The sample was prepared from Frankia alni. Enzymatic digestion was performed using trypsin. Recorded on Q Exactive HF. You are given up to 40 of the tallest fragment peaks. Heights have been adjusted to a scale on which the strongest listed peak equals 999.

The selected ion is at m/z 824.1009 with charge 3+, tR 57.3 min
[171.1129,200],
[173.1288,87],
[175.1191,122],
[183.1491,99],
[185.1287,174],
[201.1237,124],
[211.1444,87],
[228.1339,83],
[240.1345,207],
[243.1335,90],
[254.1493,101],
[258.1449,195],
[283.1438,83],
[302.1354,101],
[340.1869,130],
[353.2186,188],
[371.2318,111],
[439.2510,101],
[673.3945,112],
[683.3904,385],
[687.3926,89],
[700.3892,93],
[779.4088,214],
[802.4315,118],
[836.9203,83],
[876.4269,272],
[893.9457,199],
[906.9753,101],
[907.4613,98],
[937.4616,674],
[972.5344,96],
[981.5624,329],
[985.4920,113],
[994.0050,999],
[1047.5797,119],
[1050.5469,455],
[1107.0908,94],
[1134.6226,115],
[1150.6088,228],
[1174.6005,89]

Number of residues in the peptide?
The peptide is 22 residues long.

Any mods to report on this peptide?
No modifications to list.

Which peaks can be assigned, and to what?
y(1) +R = 175.1191 | y(5) = 687.3926 | y(13)++ = 779.4088 | y(14)++ +D = 836.9203 | y(15)++ +N = 893.9457 | y(16)++ +S = 937.4616 | y(17)++ +I = 994.0050 | y(18)++ +I = 1050.5469 | y(19)++ +L = 1107.0908 | y(20)++ +S = 1150.6088 | b(2) +VA = 171.1129 | b(3) +S = 258.1449 | b(4) +L = 371.2318 | y(17)-NH3++ = 985.4920 | b(3)-H2O = 240.1345 | b(4)-H2O = 353.2186 | int SL-CO = 173.1288 | int SL = 201.1237 | int LN = 228.1339

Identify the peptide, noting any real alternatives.
VASLIISNDVLNNFPADDLQRR
Certainty: high, 90%

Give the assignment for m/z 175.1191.
At m/z 175.1191: y(1), corresponding to the last residue (R), charge 1+.

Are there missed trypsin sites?
The count is 1, after R21.

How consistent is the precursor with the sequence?
m/z calculated: 824.1065. Resulting error: -6.8 ppm.